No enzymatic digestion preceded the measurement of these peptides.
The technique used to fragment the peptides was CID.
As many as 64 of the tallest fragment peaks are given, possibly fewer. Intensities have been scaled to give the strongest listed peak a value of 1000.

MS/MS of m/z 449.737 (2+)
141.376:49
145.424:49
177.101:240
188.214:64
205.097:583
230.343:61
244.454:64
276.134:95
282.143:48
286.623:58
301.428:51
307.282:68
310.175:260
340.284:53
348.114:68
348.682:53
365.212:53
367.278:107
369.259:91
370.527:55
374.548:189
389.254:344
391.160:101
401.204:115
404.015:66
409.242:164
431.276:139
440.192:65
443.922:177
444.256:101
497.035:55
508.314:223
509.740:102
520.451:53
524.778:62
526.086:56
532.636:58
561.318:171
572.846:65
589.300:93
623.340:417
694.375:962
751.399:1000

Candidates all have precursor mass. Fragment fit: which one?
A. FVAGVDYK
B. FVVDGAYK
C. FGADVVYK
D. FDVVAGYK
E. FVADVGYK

It's C: FGADVVYK.

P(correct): 0.99
Assigned peaks: 177.101 -> a2; 205.097 -> b2; 276.134 -> b3; 310.175 -> y2; 391.160 -> b4; 409.242 -> y3; 508.314 -> y4; 589.300 -> b6; 623.340 -> y5; 694.375 -> y6; 751.399 -> y7